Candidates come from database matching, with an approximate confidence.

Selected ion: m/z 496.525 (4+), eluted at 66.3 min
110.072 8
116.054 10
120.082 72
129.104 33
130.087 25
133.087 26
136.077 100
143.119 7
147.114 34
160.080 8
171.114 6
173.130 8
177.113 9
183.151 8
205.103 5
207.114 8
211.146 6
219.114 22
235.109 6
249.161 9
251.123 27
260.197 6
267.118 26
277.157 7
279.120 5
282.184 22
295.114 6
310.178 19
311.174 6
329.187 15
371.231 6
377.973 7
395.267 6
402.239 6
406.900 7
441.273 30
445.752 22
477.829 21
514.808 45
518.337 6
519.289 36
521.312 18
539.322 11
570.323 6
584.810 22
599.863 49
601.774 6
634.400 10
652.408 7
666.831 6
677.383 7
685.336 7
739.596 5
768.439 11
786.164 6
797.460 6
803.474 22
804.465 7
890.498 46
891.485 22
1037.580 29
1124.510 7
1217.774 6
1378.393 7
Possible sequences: {"EKPLALYMFSSNDKVIK": 0.99}
Mods: none
Elemental formula: C91H147N21O26S
Monoisotopic mass: 1982.0547 Da
Matched intensity: 60%
Neutral mass: 1982.071 Da
Ion assignments: imm. Y (136.077); imm. F (120.082); y(8) (890.498); y(9)^2+ (519.289); y(1) (147.114); y(1)-H2O (129.104); y(9) (1037.580); internal MF-CO (251.123); internal YM-CO (267.118); y(1)-NH3 (130.087); y(8)^2+ (445.752); y(7) (803.474); internal PLA (282.184); y(10)^2+ (584.810); b(5)-H2O (521.312); b(5) (539.322); b(6)-H2O (634.400); internal LY-CO (249.161); internal FS-CO (207.114); internal PL-CO (183.151); internal LY (277.157); b(6) (652.408); internal YM (295.114); b(7)-H2O (797.460); internal FS (235.109); internal PLAL (395.267); internal PL (211.146); y(7)^2+ (402.239); y(2) (260.197); internal MF (279.120)

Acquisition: The sample is from Homo sapiens. Digested with trypsin. Fragmented by HCD.